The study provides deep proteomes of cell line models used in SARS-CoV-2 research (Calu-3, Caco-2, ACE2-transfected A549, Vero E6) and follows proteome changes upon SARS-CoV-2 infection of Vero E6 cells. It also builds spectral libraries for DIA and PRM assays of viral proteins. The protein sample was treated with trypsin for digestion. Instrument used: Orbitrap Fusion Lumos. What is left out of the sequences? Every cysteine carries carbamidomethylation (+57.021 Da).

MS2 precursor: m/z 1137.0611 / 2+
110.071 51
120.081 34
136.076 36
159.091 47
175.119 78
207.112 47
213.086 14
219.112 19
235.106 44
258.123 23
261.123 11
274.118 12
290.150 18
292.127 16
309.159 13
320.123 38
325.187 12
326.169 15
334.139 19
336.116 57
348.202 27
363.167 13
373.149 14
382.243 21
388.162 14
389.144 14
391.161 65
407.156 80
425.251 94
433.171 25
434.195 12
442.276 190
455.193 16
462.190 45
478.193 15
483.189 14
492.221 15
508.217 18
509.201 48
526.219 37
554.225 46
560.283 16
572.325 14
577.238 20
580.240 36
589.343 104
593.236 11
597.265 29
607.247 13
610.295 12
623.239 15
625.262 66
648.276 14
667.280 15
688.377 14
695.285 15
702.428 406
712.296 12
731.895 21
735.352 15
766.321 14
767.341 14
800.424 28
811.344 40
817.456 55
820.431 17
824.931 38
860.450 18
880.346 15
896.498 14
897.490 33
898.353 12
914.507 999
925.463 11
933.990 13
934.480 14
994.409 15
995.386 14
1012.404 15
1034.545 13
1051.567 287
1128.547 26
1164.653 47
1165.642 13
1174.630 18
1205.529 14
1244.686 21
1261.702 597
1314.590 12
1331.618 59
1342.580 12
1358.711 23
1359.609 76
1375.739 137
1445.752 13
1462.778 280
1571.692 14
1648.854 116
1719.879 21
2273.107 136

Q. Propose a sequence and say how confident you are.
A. AYGDFAWSNPLHPDIFPGLR - 0.99

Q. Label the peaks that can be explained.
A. 175.119 is y1 +R | 442.276 is y4 +PGL | 589.343 is y5 +F | 702.428 is y6 +I | 817.456 is y7 +D | 914.507 is y8 +P | 1051.567 is y9 +H | 1164.653 is y10 +L | 1261.702 is y11 +P | 1375.739 is y12 +N | 688.377 is y12++ | 1462.778 is y13 +S | 731.895 is y13++ | 1648.854 is y14 +W | 824.931 is y14++ | 1719.879 is y15 +A | 860.450 is y15++ | 933.990 is y16++ +F | 235.106 is b2 +AY | 292.127 is b3 +G | 407.156 is b4 +D | 554.225 is b5 +F | 625.262 is b6 +A | 811.344 is b7 +W | 1359.609 is b12 | 1571.692 is b14 +PD | 425.251 is y4-NH3 | 800.424 is y7-NH3 | 896.498 is y8-H2O | 897.490 is y8-NH3 | 1034.545 is y9-NH3 | 1244.686 is y11-NH3 | 1358.711 is y12-NH3 | 1445.752 is y13-NH3 | 925.463 is y16-NH3++ | 274.118 is b3-H2O | 389.144 is b4-H2O | 607.247 is b6-H2O | 994.409 is b9-H2O | 995.386 is b9-NH3 | 1205.529 is b11-NH3 | 1342.580 is b12-NH3 | 207.112 is a2 | 597.265 is a6 | 1331.618 is a12 | 1128.547 is prec-NH3++ | 2273.107 is prec | 213.086 is PD internal | 219.112 is FA internal | 258.123 is AW internal | 320.123 is GDF internal | 325.187 is NPL internal | 326.169 is PDI internal | 334.139 is DFA internal | 336.116 is YGD internal | 348.202 is PLH internal | 388.162 is WSN internal | 391.161 is GDFA internal | 483.189 is YGDF internal | 492.221 is FAWS internal | 560.283 is PLHPD internal | 110.071 is Imm-H | 120.081 is Imm-F | 136.076 is Imm-Y | 159.091 is Imm-W